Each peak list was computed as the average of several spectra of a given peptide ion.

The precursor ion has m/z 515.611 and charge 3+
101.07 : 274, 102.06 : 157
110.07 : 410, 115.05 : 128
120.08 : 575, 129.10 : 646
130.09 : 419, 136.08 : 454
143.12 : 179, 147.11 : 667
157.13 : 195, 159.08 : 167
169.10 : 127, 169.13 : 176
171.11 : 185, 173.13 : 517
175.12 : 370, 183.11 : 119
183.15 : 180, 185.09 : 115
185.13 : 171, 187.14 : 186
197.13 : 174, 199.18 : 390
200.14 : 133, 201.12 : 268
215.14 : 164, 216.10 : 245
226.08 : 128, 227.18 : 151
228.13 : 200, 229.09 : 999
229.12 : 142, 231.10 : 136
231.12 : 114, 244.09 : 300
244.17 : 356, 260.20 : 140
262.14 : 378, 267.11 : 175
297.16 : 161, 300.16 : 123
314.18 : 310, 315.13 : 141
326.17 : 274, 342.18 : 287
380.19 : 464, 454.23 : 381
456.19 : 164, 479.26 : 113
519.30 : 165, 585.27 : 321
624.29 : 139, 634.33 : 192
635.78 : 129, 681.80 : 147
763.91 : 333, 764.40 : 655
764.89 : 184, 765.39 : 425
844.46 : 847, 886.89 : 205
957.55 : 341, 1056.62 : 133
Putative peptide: GGNLM(+15.99)VLPLDQMLK (secure)
Modifications: oxidation on M5; Elemental formula: C67H117N17O20S2; Share of listed intensity explained: 37%; Bonds covered: 10 of 13; Species: Escherichia coli; Residues whose order the peaks leave open: P8-L9, Q11-M12
Explained peaks:
101.07 : 274 [Q immonium], 102.06 : 157 [none]
110.07 : 410 [none], 115.05 : 128 [b2]
120.08 : 575 [none], 129.10 : 646 [y1-H2O]
130.09 : 419 [y1-NH3], 136.08 : 454 [none]
143.12 : 179 [none], 147.11 : 667 [y1]
157.13 : 195 [none], 159.08 : 167 [none]
169.10 : 127 [none], 169.13 : 176 [none]
171.11 : 185 [none], 173.13 : 517 [none]
175.12 : 370 [none], 183.11 : 119 [none]
183.15 : 180 [none], 185.09 : 115 [none]
185.13 : 171 [none], 187.14 : 186 [none]
197.13 : 174 [none], 199.18 : 390 [none]
200.14 : 133 [none], 201.12 : 268 [none]
215.14 : 164 [none], 216.10 : 245 [none]
226.08 : 128 [none], 227.18 : 151 [none]
228.13 : 200 [none], 229.09 : 999 [b3]
229.12 : 142 [none], 231.10 : 136 [none]
231.12 : 114 [none], 244.09 : 300 [none]
244.17 : 356 [none], 260.20 : 140 [y2]
262.14 : 378 [none], 267.11 : 175 [none]
297.16 : 161 [none], 300.16 : 123 [none]
314.18 : 310 [a4], 315.13 : 141 [none]
326.17 : 274 [internal-PLD], 342.18 : 287 [b4]
380.19 : 464 [none], 454.23 : 381 [internal-PLDQ]
456.19 : 164 [none], 479.26 : 113 [none]
519.30 : 165 [y4], 585.27 : 321 [internal-PLDQM]
624.29 : 139 [none], 634.33 : 192 [y5]
635.78 : 129 [none], 681.80 : 147 [none]
763.91 : 333 [none], 764.40 : 655 [none]
764.89 : 184 [none], 765.39 : 425 [none]
844.46 : 847 [y7], 886.89 : 205 [none]
957.55 : 341 [y8], 1056.62 : 133 [y9]

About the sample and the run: In terms of species, the sample is from Escherichia coli. Peptide fragmentation: HCD.